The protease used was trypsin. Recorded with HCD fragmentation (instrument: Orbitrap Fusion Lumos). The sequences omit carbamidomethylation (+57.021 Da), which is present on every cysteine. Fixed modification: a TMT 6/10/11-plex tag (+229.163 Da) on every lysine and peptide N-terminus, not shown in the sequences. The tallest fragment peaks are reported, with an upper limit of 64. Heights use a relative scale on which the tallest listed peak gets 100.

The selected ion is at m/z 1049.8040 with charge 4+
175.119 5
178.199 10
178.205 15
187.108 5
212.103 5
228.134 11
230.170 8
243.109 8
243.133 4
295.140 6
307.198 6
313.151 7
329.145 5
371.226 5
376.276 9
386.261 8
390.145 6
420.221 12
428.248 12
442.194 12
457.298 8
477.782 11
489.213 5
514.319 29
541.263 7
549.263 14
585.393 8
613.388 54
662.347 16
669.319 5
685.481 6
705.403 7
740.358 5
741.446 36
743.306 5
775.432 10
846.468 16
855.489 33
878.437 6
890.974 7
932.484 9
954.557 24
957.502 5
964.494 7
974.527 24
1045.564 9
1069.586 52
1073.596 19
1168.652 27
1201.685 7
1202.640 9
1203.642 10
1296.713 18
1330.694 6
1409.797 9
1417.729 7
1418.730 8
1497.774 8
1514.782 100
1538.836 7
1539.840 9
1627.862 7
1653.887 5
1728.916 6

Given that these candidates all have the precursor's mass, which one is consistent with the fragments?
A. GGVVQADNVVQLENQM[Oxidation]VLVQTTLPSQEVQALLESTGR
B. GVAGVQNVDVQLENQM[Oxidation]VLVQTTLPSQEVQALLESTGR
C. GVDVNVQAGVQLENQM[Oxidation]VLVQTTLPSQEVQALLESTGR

Option B, GVAGVQNVDVQLENQM[Oxidation]VLVQTTLPSQEVQALLESTGR. The b and y ions that match come to 20 for A, 26 for B and 20 for C.

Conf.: near certain, 99%
Peaks accounted for: 175.119 -> y(1); 228.134 -> internal VQ; 230.170 -> tag ion; 243.109 -> internal QN; 243.133 -> internal LE; 295.140 -> internal PSQ-H2O; 313.151 -> internal PSQ; 329.145 -> internal NVD; 386.261 -> b(2); 390.145 -> internal NQM[Oxidation]; 420.221 -> y(4); 442.194 -> internal PSQE; 457.298 -> b(3); 489.213 -> internal NQM[Oxidation]V; 514.319 -> b(4); 541.263 -> internal PSQEV; 549.263 -> y(5); 585.393 -> a(5); 613.388 -> b(5); 662.347 -> y(6); 669.319 -> internal PSQEVQ; 741.446 -> b(6); 775.432 -> y(7); 846.468 -> y(8); 855.489 -> b(7); 954.557 -> b(8); 957.502 -> y(9)-NH3; 974.527 -> y(9); 1069.586 -> b(9); 1073.596 -> y(10); 1168.652 -> b(10); 1202.640 -> y(11); 1203.642 -> y(11) iso1; 1296.713 -> b(11); 1330.694 -> y(12); 1409.797 -> b(12); 1417.729 -> y(13); 1418.730 -> y(13) iso1; 1514.782 -> y(14); 1538.836 -> b(13); 1539.840 -> b(13) iso1; 1627.862 -> y(15); 1728.916 -> y(16)